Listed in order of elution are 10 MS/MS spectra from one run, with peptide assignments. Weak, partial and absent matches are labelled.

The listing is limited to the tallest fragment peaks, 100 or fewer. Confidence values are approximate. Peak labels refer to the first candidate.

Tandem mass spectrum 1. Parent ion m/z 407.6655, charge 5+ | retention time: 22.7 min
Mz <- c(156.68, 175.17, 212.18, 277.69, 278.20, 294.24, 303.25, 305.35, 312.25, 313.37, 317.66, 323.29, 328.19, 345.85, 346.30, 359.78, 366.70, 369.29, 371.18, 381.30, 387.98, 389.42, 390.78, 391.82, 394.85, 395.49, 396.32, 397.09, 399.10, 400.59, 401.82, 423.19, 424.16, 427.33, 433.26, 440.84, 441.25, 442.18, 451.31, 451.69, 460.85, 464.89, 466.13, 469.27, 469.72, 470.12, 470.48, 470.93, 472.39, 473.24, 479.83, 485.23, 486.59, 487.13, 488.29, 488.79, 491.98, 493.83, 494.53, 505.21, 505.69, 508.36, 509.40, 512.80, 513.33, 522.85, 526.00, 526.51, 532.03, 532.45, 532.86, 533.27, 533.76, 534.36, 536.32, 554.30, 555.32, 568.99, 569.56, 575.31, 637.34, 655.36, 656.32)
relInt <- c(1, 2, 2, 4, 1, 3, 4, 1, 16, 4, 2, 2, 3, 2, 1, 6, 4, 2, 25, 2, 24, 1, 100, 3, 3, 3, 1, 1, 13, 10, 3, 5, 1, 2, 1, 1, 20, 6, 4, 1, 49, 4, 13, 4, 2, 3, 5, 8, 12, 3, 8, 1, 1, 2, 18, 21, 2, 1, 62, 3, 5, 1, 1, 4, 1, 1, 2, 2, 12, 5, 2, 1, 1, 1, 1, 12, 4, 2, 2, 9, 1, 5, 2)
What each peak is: 175.17 = y_1, 277.69 = y_4 2+, 312.25 = y_2, 328.19 = y_5 2+, 441.25 = y_3, 442.18 = y_3 13C, 460.85 = b_4 3+, 494.53 = b_5 3+, 554.30 = y_4, 555.32 = y_4 13C, 575.31 = b_7 3+, 655.36 = y_5, 656.32 = y_5 13C
Putative IDs:
* (tmtpro)-K(tmtpro)K(tmtpro)PLTLEHR, probability 0.95
Protein: Endoribonuclease ZC3H12A (ZC3H12A, Q5D1E8)
Order taken from the database: K1-L4

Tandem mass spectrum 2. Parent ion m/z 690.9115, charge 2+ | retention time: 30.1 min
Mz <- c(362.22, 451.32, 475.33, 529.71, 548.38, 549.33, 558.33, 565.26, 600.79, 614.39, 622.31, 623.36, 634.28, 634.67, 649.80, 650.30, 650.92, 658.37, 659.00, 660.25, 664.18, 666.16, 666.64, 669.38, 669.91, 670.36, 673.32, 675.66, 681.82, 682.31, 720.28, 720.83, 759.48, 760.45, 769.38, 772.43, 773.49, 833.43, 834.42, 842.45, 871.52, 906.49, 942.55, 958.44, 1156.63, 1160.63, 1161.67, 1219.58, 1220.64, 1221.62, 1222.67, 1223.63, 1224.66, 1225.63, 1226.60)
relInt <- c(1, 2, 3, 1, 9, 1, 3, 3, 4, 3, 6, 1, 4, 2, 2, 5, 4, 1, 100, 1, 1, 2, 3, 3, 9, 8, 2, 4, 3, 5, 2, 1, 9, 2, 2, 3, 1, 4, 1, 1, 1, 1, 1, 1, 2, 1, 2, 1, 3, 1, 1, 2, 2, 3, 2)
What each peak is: -
Putative IDs: no reliable match

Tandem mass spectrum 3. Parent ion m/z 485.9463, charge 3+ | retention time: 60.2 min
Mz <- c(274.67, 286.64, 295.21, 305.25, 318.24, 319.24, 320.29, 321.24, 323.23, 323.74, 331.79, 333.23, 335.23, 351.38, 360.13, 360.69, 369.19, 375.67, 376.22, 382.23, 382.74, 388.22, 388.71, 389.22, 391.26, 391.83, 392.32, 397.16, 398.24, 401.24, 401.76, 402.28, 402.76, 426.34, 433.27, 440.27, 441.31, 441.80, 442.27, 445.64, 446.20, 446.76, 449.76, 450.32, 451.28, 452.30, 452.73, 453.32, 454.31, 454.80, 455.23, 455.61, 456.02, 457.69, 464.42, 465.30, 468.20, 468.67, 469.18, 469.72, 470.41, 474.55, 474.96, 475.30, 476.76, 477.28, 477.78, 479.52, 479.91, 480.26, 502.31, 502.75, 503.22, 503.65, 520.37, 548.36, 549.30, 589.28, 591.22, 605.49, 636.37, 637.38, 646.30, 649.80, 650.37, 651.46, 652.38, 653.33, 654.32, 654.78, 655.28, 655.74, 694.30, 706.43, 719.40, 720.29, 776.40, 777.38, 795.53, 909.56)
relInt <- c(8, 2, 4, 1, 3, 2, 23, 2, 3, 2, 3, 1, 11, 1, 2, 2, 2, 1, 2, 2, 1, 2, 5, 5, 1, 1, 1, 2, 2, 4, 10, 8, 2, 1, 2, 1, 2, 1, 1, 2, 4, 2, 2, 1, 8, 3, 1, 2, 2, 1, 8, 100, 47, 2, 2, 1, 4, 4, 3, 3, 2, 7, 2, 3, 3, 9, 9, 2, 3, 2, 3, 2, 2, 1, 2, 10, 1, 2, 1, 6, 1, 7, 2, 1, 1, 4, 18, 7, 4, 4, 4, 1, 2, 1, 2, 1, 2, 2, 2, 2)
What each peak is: 451.28 = y_1, 455.23 = b_5 2+, 548.36 = y_2, 549.30 = y_2 13C
Putative IDs:
* (tmtpro)-M(ox)ERGNPK(tmtpro), probability 0.40

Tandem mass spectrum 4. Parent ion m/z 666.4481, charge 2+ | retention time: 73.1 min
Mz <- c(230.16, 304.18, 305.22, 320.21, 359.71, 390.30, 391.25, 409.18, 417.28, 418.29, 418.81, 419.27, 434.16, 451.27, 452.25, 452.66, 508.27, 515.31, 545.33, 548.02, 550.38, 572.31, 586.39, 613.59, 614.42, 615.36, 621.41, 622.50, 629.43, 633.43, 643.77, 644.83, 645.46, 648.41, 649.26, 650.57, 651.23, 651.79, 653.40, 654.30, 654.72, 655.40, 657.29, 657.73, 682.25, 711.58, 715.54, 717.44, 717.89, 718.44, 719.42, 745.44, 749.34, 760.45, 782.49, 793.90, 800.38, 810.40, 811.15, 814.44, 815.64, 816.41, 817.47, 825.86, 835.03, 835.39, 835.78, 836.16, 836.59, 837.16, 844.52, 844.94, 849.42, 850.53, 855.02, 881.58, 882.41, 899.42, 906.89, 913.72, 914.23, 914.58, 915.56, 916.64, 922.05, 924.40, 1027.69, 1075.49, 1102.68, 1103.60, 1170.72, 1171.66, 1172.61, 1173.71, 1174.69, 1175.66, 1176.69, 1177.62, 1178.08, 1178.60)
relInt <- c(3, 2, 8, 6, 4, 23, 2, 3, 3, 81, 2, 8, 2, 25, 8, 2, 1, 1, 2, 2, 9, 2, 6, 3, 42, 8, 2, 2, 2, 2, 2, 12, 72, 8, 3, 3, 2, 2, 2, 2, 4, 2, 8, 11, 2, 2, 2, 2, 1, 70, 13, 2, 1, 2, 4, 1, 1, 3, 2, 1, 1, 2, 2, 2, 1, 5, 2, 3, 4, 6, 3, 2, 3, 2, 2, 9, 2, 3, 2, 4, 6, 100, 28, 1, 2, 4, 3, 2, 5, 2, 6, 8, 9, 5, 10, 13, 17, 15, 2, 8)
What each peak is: 359.71 = y_4 2+, 390.30 = a_1, 418.29 = b_1, 451.27 = y_1, 452.25 = y_1 13C, 550.38 = y_2, 586.39 = a_3, 614.42 = b_3, 615.36 = b_3 13C, 657.73 = precursor-H2O 2+, 718.44 = y_4, 719.42 = y_4 13C, 782.49 = b_5, 881.58 = b_6, 882.41 = b_6 13C, 914.58 = y_6, 915.56 = y_6 13C
Putative IDs:
* (tmtpro)-LPVPAVK(tmtpro), probability 0.80

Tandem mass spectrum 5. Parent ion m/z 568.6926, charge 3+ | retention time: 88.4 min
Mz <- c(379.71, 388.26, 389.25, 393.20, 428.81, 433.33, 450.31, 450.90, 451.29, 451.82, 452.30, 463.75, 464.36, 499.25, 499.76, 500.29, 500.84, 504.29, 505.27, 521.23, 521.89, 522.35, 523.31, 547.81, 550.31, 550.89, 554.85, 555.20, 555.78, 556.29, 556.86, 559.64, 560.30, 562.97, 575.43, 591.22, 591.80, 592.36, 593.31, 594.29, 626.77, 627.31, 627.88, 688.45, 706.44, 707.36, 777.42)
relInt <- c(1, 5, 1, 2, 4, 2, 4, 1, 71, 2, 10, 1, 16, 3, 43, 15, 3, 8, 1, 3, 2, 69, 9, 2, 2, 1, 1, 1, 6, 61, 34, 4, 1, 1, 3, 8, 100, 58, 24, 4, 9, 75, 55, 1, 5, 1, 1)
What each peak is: 451.29 = y_1, 499.76 = b_3 2+, 504.29 = y_2-H2O, 505.27 = y_2-H2O 13C, 522.35 = y_2, 523.31 = y_2 13C, 556.29 = b_4 2+, 575.43 = y_3-H2O, 591.80 = b_5 2+, 626.77 = y_6 2+, 706.44 = y_4, 707.36 = y_4 13C
Putative IDs:
* (tmtpro)-M(ox)K(tmtpro)NLAAK(tmtpro), probability 0.85
Protein: Serine/threonine-protein kinase 31 (STK31, Q9BXU1)
Order taken from the database: K2-N3

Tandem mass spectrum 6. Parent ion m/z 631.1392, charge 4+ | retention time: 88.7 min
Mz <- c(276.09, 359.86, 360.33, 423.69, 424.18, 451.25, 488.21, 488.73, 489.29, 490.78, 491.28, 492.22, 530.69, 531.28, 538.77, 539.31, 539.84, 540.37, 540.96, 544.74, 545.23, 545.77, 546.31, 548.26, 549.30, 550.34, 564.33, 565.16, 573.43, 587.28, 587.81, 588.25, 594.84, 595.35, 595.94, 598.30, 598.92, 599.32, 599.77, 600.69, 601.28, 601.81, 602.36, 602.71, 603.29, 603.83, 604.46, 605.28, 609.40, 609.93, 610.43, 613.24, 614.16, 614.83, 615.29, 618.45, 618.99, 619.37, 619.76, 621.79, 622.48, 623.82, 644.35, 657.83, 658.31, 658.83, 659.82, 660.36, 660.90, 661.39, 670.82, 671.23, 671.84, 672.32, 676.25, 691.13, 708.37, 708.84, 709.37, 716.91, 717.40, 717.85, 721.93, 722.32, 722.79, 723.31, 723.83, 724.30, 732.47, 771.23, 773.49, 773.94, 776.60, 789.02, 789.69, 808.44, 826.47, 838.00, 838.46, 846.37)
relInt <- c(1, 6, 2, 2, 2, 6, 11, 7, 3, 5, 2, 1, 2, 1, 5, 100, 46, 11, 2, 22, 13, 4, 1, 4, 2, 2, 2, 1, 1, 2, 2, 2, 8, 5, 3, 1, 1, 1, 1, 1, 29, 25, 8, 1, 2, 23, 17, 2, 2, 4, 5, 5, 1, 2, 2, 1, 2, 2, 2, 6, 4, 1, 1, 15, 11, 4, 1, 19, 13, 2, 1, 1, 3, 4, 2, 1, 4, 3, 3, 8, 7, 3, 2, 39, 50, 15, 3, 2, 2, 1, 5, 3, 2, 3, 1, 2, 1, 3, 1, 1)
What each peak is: -
Putative IDs: unidentified

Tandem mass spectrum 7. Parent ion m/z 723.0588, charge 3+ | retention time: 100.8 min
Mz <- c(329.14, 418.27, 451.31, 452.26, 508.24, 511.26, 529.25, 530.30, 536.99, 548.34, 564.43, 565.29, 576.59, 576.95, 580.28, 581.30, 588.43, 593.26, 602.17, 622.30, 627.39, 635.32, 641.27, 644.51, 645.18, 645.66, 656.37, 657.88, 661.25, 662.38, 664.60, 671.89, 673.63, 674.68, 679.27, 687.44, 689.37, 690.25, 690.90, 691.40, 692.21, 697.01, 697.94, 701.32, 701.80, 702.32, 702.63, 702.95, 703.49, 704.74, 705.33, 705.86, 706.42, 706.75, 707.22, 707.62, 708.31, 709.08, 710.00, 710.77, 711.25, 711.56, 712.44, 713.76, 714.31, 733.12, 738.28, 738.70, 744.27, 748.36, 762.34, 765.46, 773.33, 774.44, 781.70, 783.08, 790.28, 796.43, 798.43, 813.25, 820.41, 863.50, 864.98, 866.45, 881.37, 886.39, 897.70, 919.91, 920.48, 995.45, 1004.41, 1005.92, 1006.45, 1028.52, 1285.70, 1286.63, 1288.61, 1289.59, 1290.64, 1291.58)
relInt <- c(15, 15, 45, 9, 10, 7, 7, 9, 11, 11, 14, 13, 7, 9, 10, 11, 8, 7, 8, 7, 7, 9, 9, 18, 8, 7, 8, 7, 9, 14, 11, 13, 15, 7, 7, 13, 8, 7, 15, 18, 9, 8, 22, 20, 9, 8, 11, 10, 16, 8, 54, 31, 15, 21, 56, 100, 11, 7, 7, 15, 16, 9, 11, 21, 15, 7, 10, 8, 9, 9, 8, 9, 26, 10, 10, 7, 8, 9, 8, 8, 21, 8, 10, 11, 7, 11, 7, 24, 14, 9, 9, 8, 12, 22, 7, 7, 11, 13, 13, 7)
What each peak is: 329.14 = y_3, 418.27 = b_1, 451.31 = y_11-H2O 3+, 641.27 = b_8 2+, 644.51 = b_3, 697.94 = b_9 2+, 713.76 = y_12 2+, 748.36 = b_10 2+, 762.34 = y_13 2+, 773.33 = y_7, 774.44 = y_7 13C, 798.43 = b_5, 886.39 = y_8, 919.91 = b_13 2+
Putative IDs:
* (tmtpro)-LLLPGWC(cam)HLTVEDGPR, probability 0.70

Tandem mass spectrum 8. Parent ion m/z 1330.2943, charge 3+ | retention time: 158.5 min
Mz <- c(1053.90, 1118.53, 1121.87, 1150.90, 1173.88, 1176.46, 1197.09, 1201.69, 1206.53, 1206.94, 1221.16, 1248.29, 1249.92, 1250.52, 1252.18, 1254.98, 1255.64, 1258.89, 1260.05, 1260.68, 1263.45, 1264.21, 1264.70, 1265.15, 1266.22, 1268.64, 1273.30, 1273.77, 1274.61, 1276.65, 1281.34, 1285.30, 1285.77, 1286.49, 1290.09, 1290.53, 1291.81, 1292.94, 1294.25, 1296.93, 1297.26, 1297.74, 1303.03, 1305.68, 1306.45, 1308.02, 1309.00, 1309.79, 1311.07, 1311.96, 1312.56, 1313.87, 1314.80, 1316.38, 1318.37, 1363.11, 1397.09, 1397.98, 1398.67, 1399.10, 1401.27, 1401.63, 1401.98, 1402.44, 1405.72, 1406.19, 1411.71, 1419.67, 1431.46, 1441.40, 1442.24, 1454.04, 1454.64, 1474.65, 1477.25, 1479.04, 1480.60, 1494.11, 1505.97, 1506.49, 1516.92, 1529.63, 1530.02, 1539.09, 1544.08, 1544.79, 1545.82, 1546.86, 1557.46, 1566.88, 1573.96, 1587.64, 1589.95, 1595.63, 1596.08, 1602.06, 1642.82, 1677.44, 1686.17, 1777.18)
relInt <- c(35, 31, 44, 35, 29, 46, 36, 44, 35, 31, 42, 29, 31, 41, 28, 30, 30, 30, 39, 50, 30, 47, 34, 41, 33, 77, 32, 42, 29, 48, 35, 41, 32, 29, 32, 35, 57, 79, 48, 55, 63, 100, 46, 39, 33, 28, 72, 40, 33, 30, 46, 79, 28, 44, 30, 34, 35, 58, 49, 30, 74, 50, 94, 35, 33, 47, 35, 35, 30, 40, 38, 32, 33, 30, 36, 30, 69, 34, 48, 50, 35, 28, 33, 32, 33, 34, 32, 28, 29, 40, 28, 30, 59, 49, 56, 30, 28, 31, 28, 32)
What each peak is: -
Putative IDs: not identified

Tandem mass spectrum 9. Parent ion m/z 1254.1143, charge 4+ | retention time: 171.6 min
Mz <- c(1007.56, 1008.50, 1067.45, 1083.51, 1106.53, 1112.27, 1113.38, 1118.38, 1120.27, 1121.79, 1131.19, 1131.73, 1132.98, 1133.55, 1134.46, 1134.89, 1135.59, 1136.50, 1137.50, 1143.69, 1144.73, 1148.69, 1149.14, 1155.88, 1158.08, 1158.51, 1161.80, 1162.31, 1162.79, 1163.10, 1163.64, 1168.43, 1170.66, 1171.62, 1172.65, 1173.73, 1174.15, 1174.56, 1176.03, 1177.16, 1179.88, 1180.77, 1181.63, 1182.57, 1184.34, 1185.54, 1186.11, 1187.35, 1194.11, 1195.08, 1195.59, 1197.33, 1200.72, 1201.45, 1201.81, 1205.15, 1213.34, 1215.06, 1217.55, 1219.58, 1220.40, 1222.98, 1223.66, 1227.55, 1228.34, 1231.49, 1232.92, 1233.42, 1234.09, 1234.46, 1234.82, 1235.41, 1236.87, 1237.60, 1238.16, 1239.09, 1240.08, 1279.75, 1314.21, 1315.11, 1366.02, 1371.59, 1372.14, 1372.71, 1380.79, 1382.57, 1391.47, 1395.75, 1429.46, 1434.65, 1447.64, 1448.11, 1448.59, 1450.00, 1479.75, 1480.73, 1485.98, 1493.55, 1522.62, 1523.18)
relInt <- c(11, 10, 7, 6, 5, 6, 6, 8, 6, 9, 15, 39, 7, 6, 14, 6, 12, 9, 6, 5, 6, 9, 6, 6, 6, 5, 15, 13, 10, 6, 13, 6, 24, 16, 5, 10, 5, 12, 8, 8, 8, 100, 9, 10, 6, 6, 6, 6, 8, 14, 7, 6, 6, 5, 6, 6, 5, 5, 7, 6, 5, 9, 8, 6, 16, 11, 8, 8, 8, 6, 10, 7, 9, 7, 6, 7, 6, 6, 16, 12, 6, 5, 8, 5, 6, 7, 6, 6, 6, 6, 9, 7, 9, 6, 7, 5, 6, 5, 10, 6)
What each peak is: -
Putative IDs: not identified

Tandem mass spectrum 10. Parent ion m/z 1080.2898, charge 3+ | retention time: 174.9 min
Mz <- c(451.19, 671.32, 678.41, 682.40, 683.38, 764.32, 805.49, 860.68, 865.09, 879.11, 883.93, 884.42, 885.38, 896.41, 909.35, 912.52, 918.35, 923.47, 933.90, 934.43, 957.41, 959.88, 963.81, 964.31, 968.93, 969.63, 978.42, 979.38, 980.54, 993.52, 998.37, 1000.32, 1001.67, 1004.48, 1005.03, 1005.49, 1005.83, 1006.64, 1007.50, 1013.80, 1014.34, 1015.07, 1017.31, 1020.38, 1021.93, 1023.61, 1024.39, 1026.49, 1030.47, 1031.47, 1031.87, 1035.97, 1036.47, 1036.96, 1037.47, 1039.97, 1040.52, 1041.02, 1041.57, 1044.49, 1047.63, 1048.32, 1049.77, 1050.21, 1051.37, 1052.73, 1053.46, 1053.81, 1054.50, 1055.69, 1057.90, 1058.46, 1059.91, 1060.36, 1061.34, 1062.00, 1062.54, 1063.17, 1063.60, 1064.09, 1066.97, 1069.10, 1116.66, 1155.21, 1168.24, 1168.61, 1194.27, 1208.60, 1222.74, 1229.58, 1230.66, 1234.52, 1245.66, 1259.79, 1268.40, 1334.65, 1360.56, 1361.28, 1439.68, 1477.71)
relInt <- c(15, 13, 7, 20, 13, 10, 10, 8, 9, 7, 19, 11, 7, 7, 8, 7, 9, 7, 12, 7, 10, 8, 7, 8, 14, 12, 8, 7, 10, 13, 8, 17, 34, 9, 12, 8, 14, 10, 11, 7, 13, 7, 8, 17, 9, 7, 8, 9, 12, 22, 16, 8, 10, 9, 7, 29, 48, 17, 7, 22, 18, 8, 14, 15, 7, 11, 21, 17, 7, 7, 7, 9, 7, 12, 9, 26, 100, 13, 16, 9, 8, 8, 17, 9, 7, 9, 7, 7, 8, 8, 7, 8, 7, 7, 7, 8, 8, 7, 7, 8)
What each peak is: 451.19 = y_1, 805.49 = y_4, 883.93 = b_13 2+ or y_13-H2O 2+, 998.37 = b_6-H2O, 1001.67 = y_6, 1062.00 = b_16 2+, 1116.66 = y_7, 1168.24 = b_18 2+, 1245.66 = y_8
Putative IDs:
* (tmtpro)-FYTENGVLLLAQLLNEDPVLQLK(tmtpro), probability 0.80

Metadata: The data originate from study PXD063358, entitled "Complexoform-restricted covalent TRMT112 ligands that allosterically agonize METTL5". This sample is of Homo sapiens origin. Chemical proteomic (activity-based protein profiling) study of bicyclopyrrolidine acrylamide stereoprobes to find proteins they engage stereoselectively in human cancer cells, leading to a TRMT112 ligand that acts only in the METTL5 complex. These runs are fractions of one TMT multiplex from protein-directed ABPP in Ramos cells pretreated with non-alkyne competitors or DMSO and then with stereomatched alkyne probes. Ramos cells treated with competitors (50 µM, 3 h) then alkyne probes (10 µM, 1 h); lysate click-conjugated to biotin-azide, streptavidin-enriched, on-bead trypsin digest, TMT labelled, fractionated; C18 nanoLC, Orbitrap MS3-based TMT quantification. Experimental condition: strain: Ramos; material: cells; extract: streptavidin enrichment of probe-labelled proteins (protein-directed ABPP); method: TMT multiplex, MS3, Orbitrap; multiplexed conditions: DMSO or competitors FWG-1A, FWG-1B, FWG-2A, FWG-2B (50 µM, 3 h) followed by alkyne probes FWG-3A, FWG-3B, FWG-4A, FWG-4B (10 µM, 1 h); fraction: 10. Digestion enzyme: trypsin. Note that fragmentation was by CID. The fragment scans are low resolution (about ±0.5 m/z).